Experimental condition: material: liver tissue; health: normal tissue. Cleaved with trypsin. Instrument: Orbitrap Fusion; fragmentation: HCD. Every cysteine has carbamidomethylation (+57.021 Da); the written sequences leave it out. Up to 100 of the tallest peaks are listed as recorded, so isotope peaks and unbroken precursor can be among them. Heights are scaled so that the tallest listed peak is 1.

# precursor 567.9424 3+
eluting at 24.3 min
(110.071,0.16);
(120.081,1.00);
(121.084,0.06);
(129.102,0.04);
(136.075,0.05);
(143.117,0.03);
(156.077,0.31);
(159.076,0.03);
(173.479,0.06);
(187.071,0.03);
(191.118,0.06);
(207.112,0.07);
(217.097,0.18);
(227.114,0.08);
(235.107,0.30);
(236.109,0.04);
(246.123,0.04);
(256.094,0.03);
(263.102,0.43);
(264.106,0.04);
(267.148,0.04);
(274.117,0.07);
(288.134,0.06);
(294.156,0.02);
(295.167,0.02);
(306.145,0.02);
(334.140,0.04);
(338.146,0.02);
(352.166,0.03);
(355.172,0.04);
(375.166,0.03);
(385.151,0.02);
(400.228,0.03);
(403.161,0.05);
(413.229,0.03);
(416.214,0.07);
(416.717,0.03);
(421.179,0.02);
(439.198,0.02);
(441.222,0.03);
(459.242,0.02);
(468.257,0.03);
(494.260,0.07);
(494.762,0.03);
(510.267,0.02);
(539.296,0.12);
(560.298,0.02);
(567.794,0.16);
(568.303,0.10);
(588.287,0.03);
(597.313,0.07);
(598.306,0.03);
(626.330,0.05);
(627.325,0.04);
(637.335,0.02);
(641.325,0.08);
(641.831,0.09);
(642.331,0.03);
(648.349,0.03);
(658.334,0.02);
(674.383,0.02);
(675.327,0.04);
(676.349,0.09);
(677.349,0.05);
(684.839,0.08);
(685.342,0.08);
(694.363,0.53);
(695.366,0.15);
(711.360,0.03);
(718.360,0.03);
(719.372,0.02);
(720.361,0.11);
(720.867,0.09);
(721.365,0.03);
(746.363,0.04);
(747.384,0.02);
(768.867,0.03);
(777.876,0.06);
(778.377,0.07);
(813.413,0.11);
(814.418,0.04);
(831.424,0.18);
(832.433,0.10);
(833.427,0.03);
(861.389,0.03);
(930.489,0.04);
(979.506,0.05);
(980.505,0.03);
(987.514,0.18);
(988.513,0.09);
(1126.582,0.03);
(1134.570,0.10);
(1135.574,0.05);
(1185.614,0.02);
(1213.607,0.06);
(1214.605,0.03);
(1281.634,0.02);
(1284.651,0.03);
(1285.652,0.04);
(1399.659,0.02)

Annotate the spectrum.
- 156.077: y1 +H
- 227.114: y2 +A
- 355.172: y3 +Q
- 597.313: y4 +K(gg)
- 694.363: y5 +P
- 831.424: y6 +H
- 416.214: y6(2+)
- 930.489: y7 +V
- 987.514: y8 +G
- 494.260: y8(2+)
- 1134.570: y9 +F
- 1281.634: y10 +F
- 641.325: y10(2+)
- 684.839: y11(2+) +S
- 720.361: y12(2+) +A
- 777.876: y13(2+) +D
- 263.102: b2 +FD
- 334.140: b3 +A
- 338.146: y3-17
- 711.360: y12-18(2+)
- 768.867: y13-18(2+)
- 403.161: b4-18
- 235.107: a2
- 306.145: a3
- 159.076: internal-AS
- 187.071: internal-DA
- 294.156: internal-GVH
- 352.166: internal-FFG
- 439.198: internal-SFFG
- 441.222: internal-FGVH
- 468.257: internal-PK(gg)Q
- 539.296: internal-PK(gg)QA
- 110.071: imm. H
- 120.081: imm. F
- 121.084: imm. F+i
- 236.109: a2+i
- 264.106: b2+i
- 416.717: y6(2+)+i
- 494.762: y8(2+)+i
- 641.831: y10(2+)+i
- 642.331: y10(2+)+2i
- 685.342: y11(2+)+i
- 695.366: y5+i
- 720.867: y12(2+)+i
- 721.365: y12(2+)+2i
- 778.377: y13(2+)+i
- 832.433: y6+i
- 988.513: y8+i
- 1135.574: y9+i

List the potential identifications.
1. FDASFFGVHPK(gg)QAH - 99%

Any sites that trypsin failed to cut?
None were missed.

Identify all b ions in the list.
b2 and b3.